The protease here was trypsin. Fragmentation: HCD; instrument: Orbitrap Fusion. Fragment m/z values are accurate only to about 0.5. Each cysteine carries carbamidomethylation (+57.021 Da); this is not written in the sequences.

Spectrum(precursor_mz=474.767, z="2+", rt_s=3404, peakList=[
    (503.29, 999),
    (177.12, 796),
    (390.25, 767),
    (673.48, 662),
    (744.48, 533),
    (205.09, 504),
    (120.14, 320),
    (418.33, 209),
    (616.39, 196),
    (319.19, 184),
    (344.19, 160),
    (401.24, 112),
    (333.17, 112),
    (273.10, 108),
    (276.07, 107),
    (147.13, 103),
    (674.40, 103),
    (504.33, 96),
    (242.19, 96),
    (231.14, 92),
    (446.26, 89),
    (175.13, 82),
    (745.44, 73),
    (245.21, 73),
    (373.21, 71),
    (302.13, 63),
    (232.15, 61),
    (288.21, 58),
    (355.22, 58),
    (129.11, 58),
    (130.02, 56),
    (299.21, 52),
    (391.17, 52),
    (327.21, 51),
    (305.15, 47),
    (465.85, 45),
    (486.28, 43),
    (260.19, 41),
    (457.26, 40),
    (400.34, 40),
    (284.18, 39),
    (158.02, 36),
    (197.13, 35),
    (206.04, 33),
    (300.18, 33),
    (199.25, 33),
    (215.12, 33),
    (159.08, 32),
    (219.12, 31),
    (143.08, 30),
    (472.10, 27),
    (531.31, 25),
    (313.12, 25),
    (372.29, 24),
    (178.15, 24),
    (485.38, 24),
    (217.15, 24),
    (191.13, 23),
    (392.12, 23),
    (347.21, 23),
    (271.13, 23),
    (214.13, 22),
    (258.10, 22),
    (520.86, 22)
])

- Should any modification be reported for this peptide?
  None to report.

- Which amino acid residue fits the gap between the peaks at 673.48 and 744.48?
  A difference of 71.00 is observed; it matches alanine (A), residue mass 71.04.

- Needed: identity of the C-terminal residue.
  R, arginine.

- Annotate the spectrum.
  * 120.14 = imm. F
* 175.13 = y1
* 177.12 = a2
* 205.09 = b2
* 214.13 = y2-H2O
* 215.12 = y2-NH3
* 232.15 = y2
* 258.10 = b3-H2O
* 276.07 = b3
* 302.13 = y3-NH3
* 305.15 = a4
* 319.19 = y3
* 333.17 = b4
* 372.29 = y4-H2O
* 390.25 = y4
* 391.17 = y4+i
* 446.26 = b5
* 485.38 = y5-H2O
* 486.28 = y5-NH3
* 503.29 = y5
* 504.33 = y5+i
* 531.31 = a6
* 616.39 = y6
* 673.48 = y7
* 674.40 = y7+i
* 744.48 = y8
* 745.44 = y8+i

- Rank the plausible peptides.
    GFAGLIASGR, probability 99%

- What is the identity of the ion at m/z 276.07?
  m/z 276.07: b3, the first 3 residues (GFA), charge 1+.